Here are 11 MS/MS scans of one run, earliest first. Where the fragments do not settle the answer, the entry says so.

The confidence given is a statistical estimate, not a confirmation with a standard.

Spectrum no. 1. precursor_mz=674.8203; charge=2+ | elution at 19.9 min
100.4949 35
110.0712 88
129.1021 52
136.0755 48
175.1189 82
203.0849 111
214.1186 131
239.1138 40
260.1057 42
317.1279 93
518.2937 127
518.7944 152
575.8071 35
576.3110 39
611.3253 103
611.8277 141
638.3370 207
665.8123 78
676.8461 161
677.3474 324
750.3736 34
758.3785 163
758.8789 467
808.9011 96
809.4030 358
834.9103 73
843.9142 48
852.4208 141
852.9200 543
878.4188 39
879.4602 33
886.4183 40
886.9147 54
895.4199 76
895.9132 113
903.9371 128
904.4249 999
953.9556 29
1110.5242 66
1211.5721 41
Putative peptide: HTFIEGSIC(+71.04)DR - 0.35
Precursor neutral mass: 1347.626 Da
Ions assigned: 175.12 -> y1, 1110.52 -> y9, 1211.57 -> y10, 239.11 -> b2, 665.81 -> precursor-H2O^2+, 110.07 -> H immonium

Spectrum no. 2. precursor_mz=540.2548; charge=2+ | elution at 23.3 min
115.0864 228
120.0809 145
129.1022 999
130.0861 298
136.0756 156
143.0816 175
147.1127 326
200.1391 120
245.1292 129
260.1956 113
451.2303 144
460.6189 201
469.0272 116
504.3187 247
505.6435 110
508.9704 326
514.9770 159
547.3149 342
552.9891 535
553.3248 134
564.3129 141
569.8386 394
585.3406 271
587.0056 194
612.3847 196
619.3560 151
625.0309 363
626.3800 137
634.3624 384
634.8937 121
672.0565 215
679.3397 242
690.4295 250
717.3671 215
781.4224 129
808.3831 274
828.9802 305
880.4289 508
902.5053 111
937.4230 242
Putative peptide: AAEEDIERF - 0.99
Precursor neutral mass: 1078.495 Da | Residues the ladder does not order: E7-F9
Ions assigned: 451.23 -> y3, 564.31 -> y4, 679.34 -> y5, 808.38 -> y6, 937.42 -> y7, 143.08 -> b2, 115.09 -> a2, 120.08 -> F immonium

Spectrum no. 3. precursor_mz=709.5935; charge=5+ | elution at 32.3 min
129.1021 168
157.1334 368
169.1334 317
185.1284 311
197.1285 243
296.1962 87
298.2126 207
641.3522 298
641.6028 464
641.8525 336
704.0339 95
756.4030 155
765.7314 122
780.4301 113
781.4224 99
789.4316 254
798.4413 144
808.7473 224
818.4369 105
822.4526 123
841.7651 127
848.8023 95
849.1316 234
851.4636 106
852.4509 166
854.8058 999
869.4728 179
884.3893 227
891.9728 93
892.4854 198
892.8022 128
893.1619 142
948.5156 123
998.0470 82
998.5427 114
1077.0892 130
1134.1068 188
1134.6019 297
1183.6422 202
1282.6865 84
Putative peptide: ALLLGDNTALPVVNGTVLFKAHEHSKTPC(+71.04)SVIK - 0.30
Precursor neutral mass: 3542.931 Da
Ions assigned: 818.44 -> y7, 891.97 -> y15^2+, 948.52 -> y16^2+, 998.05 -> y17^2+, 1077.09 -> y19^2+, 1134.11 -> y20^2+, 756.40 -> y20^3+, 1183.64 -> y21^2+, 789.43 -> y21^3+, 822.45 -> y22^3+, 854.81 -> y23^3+, 892.49 -> y24^3+, 185.13 -> b2, 298.21 -> b3, 798.44 -> b8, 869.47 -> b9, 129.10 -> y1-H2O, 780.43 -> b8-H2O, 781.42 -> b8-NH3, 851.46 -> b9-H2O, 852.45 -> b9-NH3, 157.13 -> a2, 169.13 -> internal PV-CO, 197.13 -> internal PV, 296.20 -> internal PVV, 998.54 -> y17^2+ 13C, 1134.60 -> y20^2+ 13C

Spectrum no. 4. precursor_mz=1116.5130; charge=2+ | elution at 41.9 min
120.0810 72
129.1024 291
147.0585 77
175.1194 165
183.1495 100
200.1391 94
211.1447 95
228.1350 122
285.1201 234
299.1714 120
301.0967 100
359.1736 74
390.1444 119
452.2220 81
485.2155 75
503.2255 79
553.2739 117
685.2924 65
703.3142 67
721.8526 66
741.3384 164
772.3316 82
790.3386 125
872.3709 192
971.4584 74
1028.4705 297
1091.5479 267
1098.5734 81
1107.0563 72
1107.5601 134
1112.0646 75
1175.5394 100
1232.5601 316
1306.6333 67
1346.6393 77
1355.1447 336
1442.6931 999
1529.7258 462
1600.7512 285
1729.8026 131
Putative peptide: GSC(+71.04)ALEASPLGFGVMGMTYNR - 0.70
Precursor neutral mass: 2231.011 Da
Ions assigned: 175.12 -> y1, 452.22 -> y3, 553.27 -> y4, 741.34 -> y6, 872.37 -> y7, 971.46 -> y8, 1028.47 -> y9, 1175.54 -> y10, 1232.56 -> y11, 1442.69 -> y13, 721.85 -> y13^2+, 1529.73 -> y14, 1600.75 -> y15, 1729.80 -> y16, 390.14 -> b4, 503.23 -> b5, 703.31 -> b7, 790.34 -> b8, 301.10 -> b3-H2O, 485.22 -> b5-H2O, 685.29 -> b7-H2O, 772.33 -> b8-H2O, 183.15 -> internal PL-CO, 211.14 -> internal PL, 359.17 -> internal C(+71.04)AL, 120.08 -> F immonium

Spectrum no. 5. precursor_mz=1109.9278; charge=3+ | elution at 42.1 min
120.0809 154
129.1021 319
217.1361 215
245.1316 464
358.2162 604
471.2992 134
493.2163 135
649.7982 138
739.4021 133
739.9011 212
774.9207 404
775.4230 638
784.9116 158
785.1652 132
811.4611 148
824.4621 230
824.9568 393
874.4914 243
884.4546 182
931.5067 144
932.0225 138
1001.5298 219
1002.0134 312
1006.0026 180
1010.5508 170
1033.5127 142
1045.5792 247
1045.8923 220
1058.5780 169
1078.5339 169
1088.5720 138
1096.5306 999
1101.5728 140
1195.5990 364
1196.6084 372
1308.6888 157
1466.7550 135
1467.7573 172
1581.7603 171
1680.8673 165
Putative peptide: MLLIGKPAPHFSANAVVN(+0.98)GTIVPDFSLDQFK - 0.85
Precursor neutral mass: 3326.762 Da | Residues the ladder does not order: M1-L2, G5-N14, G19-T20, P23-D24, F25-K31
Ions assigned: 884.45 -> y7, 1096.53 -> y9, 1195.60 -> y10, 1308.69 -> y11, 1466.76 -> y13, 1581.76 -> y14, 1680.87 -> y15, 245.13 -> b2, 358.22 -> b3, 471.30 -> b4, 739.40 -> b14^2+, 774.92 -> b15^2+, 824.46 -> b16^2+, 931.51 -> b18^2+, 1010.55 -> b20^2+, 129.10 -> y1-H2O, 1078.53 -> y9-H2O, 1001.53 -> b20-H2O^2+, 1002.01 -> b20-NH3^2+, 1058.58 -> b21-NH3^2+, 217.14 -> a2, 120.08 -> F immonium, 739.90 -> b14^2+ 13C, 775.42 -> b15^2+ 13C, 824.96 -> b16^2+ 13C, 1196.61 -> y10 13C, 1467.76 -> y13 13C

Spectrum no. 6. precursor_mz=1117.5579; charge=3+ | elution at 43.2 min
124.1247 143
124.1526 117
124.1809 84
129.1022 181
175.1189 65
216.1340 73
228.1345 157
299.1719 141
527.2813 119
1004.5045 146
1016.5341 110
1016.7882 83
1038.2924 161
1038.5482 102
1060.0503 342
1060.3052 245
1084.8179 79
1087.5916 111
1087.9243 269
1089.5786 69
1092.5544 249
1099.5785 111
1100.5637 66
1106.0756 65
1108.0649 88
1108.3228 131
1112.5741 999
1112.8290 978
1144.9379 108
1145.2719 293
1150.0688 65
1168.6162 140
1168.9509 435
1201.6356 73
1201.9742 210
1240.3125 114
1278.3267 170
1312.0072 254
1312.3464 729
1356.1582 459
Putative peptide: NLALDLPEWDPTLC(+71.04)IQCGKCTAVCPHAVIR - 0.30
Precursor neutral mass: 3349.652 Da
Ions assigned: 175.12 -> y1, 1092.55 -> y20^2+, 1150.07 -> y21^2+, 1356.16 -> y24^2+, 228.13 -> b2, 299.17 -> b3, 527.28 -> b5

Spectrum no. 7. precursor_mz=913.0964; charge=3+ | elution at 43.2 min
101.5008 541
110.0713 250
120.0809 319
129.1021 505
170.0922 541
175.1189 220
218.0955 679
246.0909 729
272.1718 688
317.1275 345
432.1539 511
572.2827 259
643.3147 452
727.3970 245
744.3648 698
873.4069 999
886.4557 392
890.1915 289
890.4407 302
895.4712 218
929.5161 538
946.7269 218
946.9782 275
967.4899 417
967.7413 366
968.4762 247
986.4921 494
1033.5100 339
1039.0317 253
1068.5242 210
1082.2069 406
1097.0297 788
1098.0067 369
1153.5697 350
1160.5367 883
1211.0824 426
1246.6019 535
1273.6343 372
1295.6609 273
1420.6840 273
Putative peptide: NMADLGAESWNKFLC(+71.04)IETGNAEPR - 0.75
Precursor neutral mass: 2736.267 Da
Ions assigned: 175.12 -> y1, 272.17 -> y2, 643.31 -> y6, 744.36 -> y7, 873.41 -> y8, 986.49 -> y9, 1160.54 -> y10, 1273.63 -> y11, 1420.68 -> y12, 968.48 -> y16^2+, 1068.52 -> y18^2+, 1097.03 -> y19^2+, 1153.57 -> y20^2+, 1211.08 -> y21^2+, 1246.60 -> y22^2+, 246.09 -> b2, 317.13 -> b3, 432.15 -> b4, 218.10 -> a2, 120.08 -> F immonium

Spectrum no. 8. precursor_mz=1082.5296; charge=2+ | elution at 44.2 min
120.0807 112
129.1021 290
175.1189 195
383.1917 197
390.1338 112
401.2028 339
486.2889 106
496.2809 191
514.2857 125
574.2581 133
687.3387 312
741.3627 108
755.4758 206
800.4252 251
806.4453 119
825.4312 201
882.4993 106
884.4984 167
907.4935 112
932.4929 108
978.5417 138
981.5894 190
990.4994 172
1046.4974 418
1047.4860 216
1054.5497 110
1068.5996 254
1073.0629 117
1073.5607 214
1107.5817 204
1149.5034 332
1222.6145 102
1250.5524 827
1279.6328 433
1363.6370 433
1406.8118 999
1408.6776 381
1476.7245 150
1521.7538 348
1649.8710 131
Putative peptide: ALMEELLITCPESEQAMVR as its M+1 isotope - 0.90
Precursor neutral mass: 2163.045 Da (M+1 peak) | Residues the ladder does not order: A1-E5, P11-V18
Ions assigned: 175.12 -> y1, 1046.50 -> y9, 1149.50 -> y10, 1250.55 -> y11, 1363.64 -> y12, 1476.72 -> y13, 574.26 -> b5, 687.34 -> b6, 800.43 -> b7, 390.13 -> internal MEE

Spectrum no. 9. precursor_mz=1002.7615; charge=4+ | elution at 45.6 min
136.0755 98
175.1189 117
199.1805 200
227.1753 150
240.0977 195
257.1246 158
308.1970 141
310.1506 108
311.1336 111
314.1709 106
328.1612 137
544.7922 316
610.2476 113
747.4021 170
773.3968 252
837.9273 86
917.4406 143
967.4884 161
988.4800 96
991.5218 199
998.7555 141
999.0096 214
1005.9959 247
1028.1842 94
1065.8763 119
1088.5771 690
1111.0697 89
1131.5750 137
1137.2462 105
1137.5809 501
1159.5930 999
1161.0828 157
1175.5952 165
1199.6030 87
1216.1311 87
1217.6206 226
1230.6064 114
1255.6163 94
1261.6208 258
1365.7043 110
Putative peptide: QQAP(+15.99)S(-18.01)TIGYADGKYVLPPLPYAYDALEPMLDEKTVR - 0.40
Precursor neutral mass: 4007.017 Da
Ions assigned: 175.12 -> y1, 747.40 -> y6, 991.52 -> y8, 1088.58 -> y9, 544.79 -> y9^2+, 1217.62 -> y10, 1006.00 -> y17^2+, 1111.07 -> y19^2+, 1159.59 -> y20^2+, 773.40 -> y20^3+, 1216.13 -> y21^2+, 257.12 -> b2, 328.16 -> b3, 1199.60 -> y10-H2O, 240.10 -> b2-NH3, 310.15 -> b3-H2O, 311.13 -> b3-NH3, 308.20 -> internal LPP, 314.17 -> internal ALE, 610.25 -> internal PYAYD, 136.08 -> Y immonium

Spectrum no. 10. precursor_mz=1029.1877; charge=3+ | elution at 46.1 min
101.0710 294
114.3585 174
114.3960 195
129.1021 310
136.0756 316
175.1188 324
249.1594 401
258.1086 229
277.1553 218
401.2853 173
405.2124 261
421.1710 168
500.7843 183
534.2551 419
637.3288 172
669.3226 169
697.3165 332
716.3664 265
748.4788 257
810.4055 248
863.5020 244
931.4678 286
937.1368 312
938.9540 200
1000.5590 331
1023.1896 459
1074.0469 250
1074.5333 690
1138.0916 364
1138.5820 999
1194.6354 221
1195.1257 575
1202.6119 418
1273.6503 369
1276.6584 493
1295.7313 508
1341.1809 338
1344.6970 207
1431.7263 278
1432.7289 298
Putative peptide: YLQEYIKTGIN(+0.98)MAQSAASDHDFTVLIR - 0.55 / YLQEYIKTGINMAQ(+0.98)SAASDHDFTVLIR - 0.40
Same sequence; the site is what is uncertain.
Precursor neutral mass: 3084.541 Da
Ions assigned (best match): 175.12 -> y1, 401.29 -> y3, 748.48 -> y6, 863.50 -> y7, 1000.56 -> y8, 500.78 -> y8^2+, 1202.61 -> y10, 1273.65 -> y11, 637.33 -> y11^2+, 1344.70 -> y12, 1431.73 -> y13, 716.37 -> y13^2+, 938.95 -> y17^2+, 1074.53 -> y20^2+, 1138.58 -> y21^2+, 1195.13 -> y22^2+, 1276.66 -> y23^2+, 1341.18 -> y24^2+, 937.14 -> y25^3+, 277.16 -> b2, 405.21 -> b3, 534.26 -> b4, 697.32 -> b5, 810.41 -> b6, 249.16 -> a2, 669.32 -> a5, 1023.19 -> precursor-H2O^3+, 258.11 -> internal QE, 421.17 -> internal QEY, 101.07 -> Q immonium, 136.08 -> Y immonium, 1432.73 -> y13 13C

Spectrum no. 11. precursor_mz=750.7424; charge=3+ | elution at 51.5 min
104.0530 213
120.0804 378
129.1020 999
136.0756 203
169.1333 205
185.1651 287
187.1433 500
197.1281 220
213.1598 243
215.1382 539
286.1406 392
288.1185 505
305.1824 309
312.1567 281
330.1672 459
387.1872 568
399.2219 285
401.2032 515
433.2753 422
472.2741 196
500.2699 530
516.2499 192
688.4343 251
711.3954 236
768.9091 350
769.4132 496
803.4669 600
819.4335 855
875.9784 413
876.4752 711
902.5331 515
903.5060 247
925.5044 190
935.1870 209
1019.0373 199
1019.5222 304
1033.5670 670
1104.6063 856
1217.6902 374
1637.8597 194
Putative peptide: ITDAVITN(+0.98)GFLAMVDAAIKTGK - 0.99
Precursor neutral mass: 2249.205 Da | Residues the ladder does not order: I1-T2, G9-F10, A16-I18, T20-K22
Ions assigned: 305.18 -> y3, 433.28 -> y4, 688.43 -> y7, 803.47 -> y8, 902.53 -> y9, 1033.57 -> y10, 1104.61 -> y11, 1217.69 -> y12, 711.40 -> y14^2+, 768.91 -> y15^2+, 1637.86 -> y16, 819.43 -> y16^2+, 875.98 -> y17^2+, 925.50 -> y18^2+, 215.14 -> b2, 330.17 -> b3, 401.20 -> b4, 500.27 -> b5, 129.10 -> y1-H2O, 197.13 -> b2-H2O, 312.16 -> b3-H2O, 187.14 -> a2, 472.27 -> a5, 185.17 -> internal VI-CO, 213.16 -> internal VI, 286.14 -> internal DAV, 288.12 -> internal TDA, 387.19 -> internal TDAV, 399.22 -> internal DAVI, 104.05 -> M immonium, 120.08 -> F immonium, 769.41 -> y15^2+ 13C, 876.48 -> y17^2+ 13C

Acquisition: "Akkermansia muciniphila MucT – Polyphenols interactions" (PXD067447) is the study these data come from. The sample analysed here came from Akkermansia muciniphila ATCC BAA-835. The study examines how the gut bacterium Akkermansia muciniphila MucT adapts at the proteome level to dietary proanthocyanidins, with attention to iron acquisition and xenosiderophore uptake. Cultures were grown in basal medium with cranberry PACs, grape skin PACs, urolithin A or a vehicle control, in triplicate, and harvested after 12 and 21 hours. Conditions of this sample: strain: MucT (ATCC BAA-835); material: cells; medium: basal medium; treatment: vehicle control; time: 12 h. Protein cleavage by trypsin. Acquisition details: instrument Orbitrap Exploris 480, fragmentation HCD.